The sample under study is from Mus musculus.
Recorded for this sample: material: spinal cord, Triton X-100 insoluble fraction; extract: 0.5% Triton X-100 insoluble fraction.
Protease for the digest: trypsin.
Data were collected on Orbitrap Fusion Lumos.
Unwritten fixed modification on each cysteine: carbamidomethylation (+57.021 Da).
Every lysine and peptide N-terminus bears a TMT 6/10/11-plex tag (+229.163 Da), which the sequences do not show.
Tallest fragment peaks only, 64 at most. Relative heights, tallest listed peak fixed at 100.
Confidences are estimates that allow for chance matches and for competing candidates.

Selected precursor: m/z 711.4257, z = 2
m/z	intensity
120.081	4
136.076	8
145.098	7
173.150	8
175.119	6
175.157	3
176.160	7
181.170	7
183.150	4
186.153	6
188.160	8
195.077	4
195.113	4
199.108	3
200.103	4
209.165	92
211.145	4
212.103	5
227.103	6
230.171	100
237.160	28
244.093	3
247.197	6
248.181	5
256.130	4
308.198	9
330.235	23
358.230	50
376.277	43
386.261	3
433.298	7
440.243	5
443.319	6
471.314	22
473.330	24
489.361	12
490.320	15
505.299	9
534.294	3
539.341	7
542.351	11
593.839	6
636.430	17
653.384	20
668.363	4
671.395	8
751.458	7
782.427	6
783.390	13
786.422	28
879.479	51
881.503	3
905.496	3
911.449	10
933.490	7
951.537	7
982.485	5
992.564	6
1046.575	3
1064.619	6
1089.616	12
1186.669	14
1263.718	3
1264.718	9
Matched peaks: 230.171 intact tag, 358.230 b1, 376.277 y1, 786.422 b5, 330.235 a1, 471.314 b2, 653.384 b4-H2O, 636.430 y3, 489.361 y2, 542.351 b3, 671.395 b4, 933.490 b6, 951.537 y6, 751.458 y4, 443.319 a2, 1064.619 y7, 120.081 immonium F, 1046.575 b7, 905.496 a6
Likeliest peptide: QLAEDFLK
Confidence: 0.99
Chemical formula: C60[13C]8H110N12[15N]2O18; Precursor mass error: +2.6 ppm; Intensity explained: 45%; Source protein: Probable ATP-dependent RNA helicase DDX5 (Ddx5, Q61656); Residues: 288-295; Protein's organism: Mus musculus; Order not shown by the fragments: none